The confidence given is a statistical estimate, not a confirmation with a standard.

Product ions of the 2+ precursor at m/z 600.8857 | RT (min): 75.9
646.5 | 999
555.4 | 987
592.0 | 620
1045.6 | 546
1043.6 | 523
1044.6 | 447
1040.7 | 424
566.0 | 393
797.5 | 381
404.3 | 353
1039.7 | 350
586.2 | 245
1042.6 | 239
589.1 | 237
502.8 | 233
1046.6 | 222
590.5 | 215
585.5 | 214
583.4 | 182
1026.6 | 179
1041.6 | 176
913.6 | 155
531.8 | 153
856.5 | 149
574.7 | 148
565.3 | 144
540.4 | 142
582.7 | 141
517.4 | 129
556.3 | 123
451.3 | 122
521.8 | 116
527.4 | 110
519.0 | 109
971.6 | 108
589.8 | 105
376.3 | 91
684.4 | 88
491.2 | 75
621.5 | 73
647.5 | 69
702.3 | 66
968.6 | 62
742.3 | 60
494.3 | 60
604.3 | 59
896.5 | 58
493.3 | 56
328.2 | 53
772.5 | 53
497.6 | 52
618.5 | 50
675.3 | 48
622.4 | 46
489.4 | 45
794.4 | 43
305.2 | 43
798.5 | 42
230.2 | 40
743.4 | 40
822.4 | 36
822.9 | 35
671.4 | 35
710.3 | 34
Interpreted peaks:
328.2: y3-NH3
376.3: a1
404.3: b1
489.4: a2
517.4: b2
555.4: y5
556.3: y5 M+1
592.0: prec-H2O 2+
618.5: a3
646.5: b3
647.5: b3 M+1
684.4: y6
797.5: y7
798.5: y7 M+1
856.5: b5
896.5: b6-NH3
913.6: b6
1026.6: b7
First choice: [+304.2071]-VIEPLGLR, 99%
Mods: a TMTpro tag on the N-terminus
Explained intensity: 39%
Cleavages seen: 6 of 7
Measured neutral mass: 1199.757 Da
Residues whose order the peaks leave open: P4-L5

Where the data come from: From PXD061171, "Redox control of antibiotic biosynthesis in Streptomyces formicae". The specimen is from Streptomyces formicae. Recorded for this sample: material: whole-cell biomass; medium: SFM agar; time: 5 days growth. Enzyme: trypsin. MS instrument: Orbitrap Eclipse | fragmentation: CID. The fragment scans are low resolution (about ±0.5 m/z).